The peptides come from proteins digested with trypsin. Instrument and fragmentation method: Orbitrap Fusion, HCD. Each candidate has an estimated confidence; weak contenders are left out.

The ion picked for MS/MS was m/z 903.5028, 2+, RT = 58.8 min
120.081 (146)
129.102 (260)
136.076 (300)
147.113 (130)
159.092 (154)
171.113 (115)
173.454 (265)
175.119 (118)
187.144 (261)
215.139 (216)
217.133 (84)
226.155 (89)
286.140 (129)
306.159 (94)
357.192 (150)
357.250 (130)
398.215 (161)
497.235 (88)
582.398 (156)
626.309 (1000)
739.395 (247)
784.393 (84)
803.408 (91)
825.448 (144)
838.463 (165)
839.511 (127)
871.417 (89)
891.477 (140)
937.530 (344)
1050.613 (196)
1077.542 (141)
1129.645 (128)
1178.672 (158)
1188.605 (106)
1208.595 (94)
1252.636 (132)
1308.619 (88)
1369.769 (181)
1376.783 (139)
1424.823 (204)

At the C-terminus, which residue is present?
Lysine (K)

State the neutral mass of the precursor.
It comes to 1804.991 Da, via (m/z − 1.00728) × 2.

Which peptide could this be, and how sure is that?
TLENGLQIVVIPMHNK
Probability correct: 99%

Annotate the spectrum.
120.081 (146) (?)
129.102 (260) (y_1-H2O)
136.076 (300) (?)
147.113 (130) (y_1)
159.092 (154) (?)
171.113 (115) (internal GL)
173.454 (265) (?)
175.119 (118) (?)
187.144 (261) (a_2)
215.139 (216) (b_2)
217.133 (84) (?)
226.155 (89) (?)
286.140 (129) (?)
306.159 (94) (?)
357.192 (150) (?)
357.250 (130) (?)
398.215 (161) (y_3)
497.235 (88) (b_5-H2O)
582.398 (156) (?)
626.309 (1000) (y_5)
739.395 (247) (y_6)
784.393 (84) (?)
803.408 (91) (?)
825.448 (144) (?)
838.463 (165) (y_7)
839.511 (127) (?)
871.417 (89) (?)
891.477 (140) (?)
937.530 (344) (y_8)
1050.613 (196) (y_9)
1077.542 (141) (?)
1129.645 (128) (?)
1178.672 (158) (y_10)
1188.605 (106) (?)
1208.595 (94) (?)
1252.636 (132) (?)
1308.619 (88) (?)
1369.769 (181) (?)
1376.783 (139) (?)
1424.823 (204) (?)